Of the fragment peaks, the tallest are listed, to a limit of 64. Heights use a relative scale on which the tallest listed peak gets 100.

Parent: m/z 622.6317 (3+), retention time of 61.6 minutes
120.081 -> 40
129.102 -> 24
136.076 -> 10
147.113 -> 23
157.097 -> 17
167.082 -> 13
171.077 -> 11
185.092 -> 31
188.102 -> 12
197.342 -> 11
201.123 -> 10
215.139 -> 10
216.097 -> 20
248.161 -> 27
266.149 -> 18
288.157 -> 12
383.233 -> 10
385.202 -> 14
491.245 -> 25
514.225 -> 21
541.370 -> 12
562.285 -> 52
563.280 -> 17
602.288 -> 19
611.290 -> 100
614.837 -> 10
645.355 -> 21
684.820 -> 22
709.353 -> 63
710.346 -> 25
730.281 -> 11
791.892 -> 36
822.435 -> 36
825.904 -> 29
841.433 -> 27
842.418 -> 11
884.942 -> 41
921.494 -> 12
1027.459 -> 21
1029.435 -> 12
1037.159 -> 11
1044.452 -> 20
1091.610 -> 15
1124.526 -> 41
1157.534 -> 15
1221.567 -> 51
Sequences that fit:
1. NTDFC[+57.0215]HGLVIFAGADTK [0.99]
Modifications: carbamidomethylation on C5
Formula: C82H124N22O26S
Calculated monoisotopic mass: 1864.8778 Da
Matched intensity: 41%
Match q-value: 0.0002
From protein: Phospholipid-transporting ATPase IC (ATP8B1, O43520)
Taxon: Homo sapiens
Observed mass: 1864.873 Da
Order taken from the database: N1-T2, D3-C5, G7-L8, G13-D15
Peak annotations: [(147.11, "y1"), (248.16, "y2"), (491.25, "y5"), (562.29, "y6"), (709.35, "y7"), (822.44, "y8"), (921.49, "y9"), (1091.61, "y11"), (614.84, "y12++"), (825.90, "y15++"), (216.10, "b2"), (1044.45, "b9"), (1157.53, "b10"), (129.10, "y1-H2O"), (514.23, "b9-NH3++"), (188.10, "a2"), (120.08, "Imm-F")]

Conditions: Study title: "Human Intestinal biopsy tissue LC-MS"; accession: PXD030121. Species sampled: Homo sapiens. Enzymatic digestion was performed using trypsin. Instrument: Orbitrap Exploris 480 (fragmentation by HCD).